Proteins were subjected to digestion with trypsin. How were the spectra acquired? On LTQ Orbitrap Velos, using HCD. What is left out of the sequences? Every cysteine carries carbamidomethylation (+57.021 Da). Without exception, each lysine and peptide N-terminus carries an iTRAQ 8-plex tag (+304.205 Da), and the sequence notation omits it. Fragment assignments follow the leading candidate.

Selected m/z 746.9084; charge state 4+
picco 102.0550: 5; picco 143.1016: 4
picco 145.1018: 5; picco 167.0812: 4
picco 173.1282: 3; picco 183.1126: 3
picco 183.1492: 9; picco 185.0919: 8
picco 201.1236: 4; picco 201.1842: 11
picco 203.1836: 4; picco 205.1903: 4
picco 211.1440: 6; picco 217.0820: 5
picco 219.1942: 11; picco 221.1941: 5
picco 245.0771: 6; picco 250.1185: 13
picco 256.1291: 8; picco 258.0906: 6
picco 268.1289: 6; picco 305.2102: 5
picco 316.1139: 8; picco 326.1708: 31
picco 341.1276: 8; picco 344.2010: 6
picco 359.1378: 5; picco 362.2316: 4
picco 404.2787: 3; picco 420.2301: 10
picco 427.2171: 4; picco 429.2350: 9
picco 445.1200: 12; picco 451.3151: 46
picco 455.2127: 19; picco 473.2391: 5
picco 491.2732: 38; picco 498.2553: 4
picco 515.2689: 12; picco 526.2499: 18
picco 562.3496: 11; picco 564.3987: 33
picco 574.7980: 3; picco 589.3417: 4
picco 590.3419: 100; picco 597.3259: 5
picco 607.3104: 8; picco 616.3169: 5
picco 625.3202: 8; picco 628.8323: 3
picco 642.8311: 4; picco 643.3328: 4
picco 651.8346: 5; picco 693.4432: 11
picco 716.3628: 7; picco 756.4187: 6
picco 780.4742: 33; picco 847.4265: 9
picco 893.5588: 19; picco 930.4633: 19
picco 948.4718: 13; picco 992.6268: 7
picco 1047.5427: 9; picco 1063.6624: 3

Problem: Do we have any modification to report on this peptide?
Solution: No, none to report.

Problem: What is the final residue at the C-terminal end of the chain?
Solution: Lysine, symbol K.

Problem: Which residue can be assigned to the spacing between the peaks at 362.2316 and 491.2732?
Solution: Delta = 129.0416; match: glutamate (E) (residue mass 129.0426).

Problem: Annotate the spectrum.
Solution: 451.32 (y1), 564.40 (y2), 693.44 (y3), 780.47 (y4), 893.56 (y5), 992.63 (y6), 1063.66 (y7), 362.23 (b1), 491.27 (b2), 590.34 (b3), 847.43 (b5), 948.47 (b6), 1047.54 (b7), 930.46 (b6-H2O), 562.35 (a3), 173.13 (TV-CO internal), 183.11 (TV-H2O internal), 183.15 (PL-CO internal), 201.12 (TV internal), 211.14 (PL internal), 217.08 (SE internal), 245.08 (DE internal), 258.09 (PC internal), 316.11 (DEA internal), 326.17 (EVP internal), 341.13 (PCT-H2O internal), 359.14 (PCT internal), 429.24 (VLSE internal), 455.21 (PLDE internal), 473.24 (FPLD internal), 526.25 (PLDEA internal), 625.32 (PLDEAV internal), 102.06 (immonium E), 305.21 (intact tag)

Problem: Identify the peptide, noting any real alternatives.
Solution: {"GEVPCTVTTAFPLDEAVLSELK": "99%"}

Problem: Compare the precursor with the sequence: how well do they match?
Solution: The m/z calculates to 746.9082, so the error is +0.2 ppm.

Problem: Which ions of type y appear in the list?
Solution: y1, y2, y3, y4, y5, y6 and y7.

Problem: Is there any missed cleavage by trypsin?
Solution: No, none.